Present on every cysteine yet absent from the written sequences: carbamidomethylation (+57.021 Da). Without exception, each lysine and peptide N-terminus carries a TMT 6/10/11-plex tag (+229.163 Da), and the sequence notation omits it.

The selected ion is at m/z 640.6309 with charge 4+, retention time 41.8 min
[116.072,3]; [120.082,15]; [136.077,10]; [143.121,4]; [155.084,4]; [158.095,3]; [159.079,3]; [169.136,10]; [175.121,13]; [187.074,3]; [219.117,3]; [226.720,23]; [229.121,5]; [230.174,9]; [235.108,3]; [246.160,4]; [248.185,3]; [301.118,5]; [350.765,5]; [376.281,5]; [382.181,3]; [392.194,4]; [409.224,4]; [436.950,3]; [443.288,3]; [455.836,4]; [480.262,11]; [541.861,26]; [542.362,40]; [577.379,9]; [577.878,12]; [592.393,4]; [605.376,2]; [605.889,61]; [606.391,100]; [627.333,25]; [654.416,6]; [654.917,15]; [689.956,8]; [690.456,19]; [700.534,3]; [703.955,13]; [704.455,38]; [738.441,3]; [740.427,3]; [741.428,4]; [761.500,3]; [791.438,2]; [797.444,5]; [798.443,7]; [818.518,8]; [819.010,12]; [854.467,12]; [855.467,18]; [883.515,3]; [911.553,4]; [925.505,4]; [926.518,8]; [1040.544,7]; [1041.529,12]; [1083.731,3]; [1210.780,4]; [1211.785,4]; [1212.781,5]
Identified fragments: 175.121 y1 +R | 246.160 y2 +A | 409.224 y3 +Y | 480.262 y4 +A | 627.333 y5 +F | 740.427 y6 +I | 797.444 y7 +G | 854.467 y8 +G | 925.505 y9 +A | 1040.544 y10 +D | 700.534 b2 +LK | 350.765 b2++ | 455.836 b4++ +PI | 541.861 b6++ +GD | 577.379 b7++ +A | 1210.780 b8 +G | 605.889 b8++ | 654.416 b9++ +P | 703.955 b10++ +V | 158.095 y1-NH3 | 392.194 y3-NH3 | 301.118 internal GDAG | 382.181 internal FAY | 120.082 F immonium | 136.077 Y immonium | 230.174 whole tag | 577.878 b7++ 13C | 1211.785 b8 13C | 1212.781 b8 13C2
Possible identities: {"LKPIGDAGPVIDAGGIFAYAR": "65%", "LKPLGDAGPVIDAGGIFAYAR": "35%"}
These differ only by I and L, which have the same mass.
Precursor neutral mass: 2558.494 Da

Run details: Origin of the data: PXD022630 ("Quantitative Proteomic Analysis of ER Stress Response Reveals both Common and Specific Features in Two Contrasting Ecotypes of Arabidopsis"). The sample analysed here came from Arabidopsis thaliana. Sample details: material: whole seedlings. Enzyme used for proteolysis: trypsin. Peptides were fragmented with HCD and the spectra were recorded on Q Exactive.